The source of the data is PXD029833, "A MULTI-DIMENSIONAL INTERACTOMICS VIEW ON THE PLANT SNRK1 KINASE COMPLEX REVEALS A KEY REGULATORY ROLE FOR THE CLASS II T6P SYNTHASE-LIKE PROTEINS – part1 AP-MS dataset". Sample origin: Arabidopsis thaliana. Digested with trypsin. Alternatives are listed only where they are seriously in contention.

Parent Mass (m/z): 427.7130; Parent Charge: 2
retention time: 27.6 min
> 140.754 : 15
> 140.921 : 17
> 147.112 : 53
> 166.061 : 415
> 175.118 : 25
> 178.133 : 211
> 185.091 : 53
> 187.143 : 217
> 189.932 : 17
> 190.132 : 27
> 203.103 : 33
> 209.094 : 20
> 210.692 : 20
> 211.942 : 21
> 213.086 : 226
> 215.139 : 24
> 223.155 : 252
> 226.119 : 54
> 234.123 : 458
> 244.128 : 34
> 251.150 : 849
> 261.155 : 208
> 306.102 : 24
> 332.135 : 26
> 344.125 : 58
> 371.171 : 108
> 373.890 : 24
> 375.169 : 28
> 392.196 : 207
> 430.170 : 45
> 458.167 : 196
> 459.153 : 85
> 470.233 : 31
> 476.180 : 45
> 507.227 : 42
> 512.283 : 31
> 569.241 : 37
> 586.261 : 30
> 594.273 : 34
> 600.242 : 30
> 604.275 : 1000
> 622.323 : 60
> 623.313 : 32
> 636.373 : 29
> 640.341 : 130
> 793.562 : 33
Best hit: LHPDMNK (99%)
Formula: C36H59N11O11S
Calculated mass: 853.4116 Da
Precursor error: -0.2 ppm
Explained intensity: 60%
Bond coverage: 6 of 6
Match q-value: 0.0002
Observed mass: 853.411 Da
Peaks accounted for: 147.112 -> y1, 185.091 -> PD-CO internal, 213.086 -> PD internal, 223.155 -> a2, 244.128 -> y2-NH3, 251.150 -> b2, 261.155 -> y2, 344.125 -> PDM internal, 371.171 -> y6^2, 375.169 -> y3-NH3, 392.196 -> y3, 458.167 -> PDMN internal, 507.227 -> y4, 586.261 -> y5-H2O, 594.273 -> b5, 604.275 -> y5